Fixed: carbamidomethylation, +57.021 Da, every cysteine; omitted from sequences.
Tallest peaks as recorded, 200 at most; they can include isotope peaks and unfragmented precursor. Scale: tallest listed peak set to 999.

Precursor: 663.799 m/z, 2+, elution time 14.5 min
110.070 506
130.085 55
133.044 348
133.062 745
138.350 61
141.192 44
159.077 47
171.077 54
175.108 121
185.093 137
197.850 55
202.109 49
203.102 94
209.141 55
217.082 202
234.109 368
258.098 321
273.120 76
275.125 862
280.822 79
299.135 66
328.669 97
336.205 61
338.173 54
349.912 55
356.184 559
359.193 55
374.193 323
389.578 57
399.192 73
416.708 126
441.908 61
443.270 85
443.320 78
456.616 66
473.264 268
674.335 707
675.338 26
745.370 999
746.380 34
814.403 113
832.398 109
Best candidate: HHVVSNASCTTN
Match probability: 99%
Elemental formula: C52H83N19O20S
Intensity explained: 83%
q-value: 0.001
Neutral mass: 1325.583 Da
Fragment ions:
imm(H)	110.070
imm(C(cam))	133.044
y1	133.062
internal AS	159.077
internal TT-CO	175.108
internal TT-H2O	185.093
internal TT	203.102
y2-NH3	217.082
y2	234.109
internal SNA	273.120
b2	275.125
b6-H2O++	328.669
internal HVV	336.205
b3-H2O	356.184
b3	374.193
b8++	416.708
b4	473.264
b6	674.335
b6 M+1	675.338
b7	745.370
b8-H2O	814.403
b8	832.398

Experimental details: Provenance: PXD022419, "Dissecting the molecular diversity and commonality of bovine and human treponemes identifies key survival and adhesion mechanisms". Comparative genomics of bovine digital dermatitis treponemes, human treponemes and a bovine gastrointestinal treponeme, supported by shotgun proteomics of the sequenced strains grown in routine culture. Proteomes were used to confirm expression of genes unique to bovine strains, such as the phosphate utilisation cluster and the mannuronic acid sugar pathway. Recorded for this sample: organism: Treponema sp. T19; material: cell pellet. The digestion used trypsin. Tandem mass spectra were obtained on Q Exactive.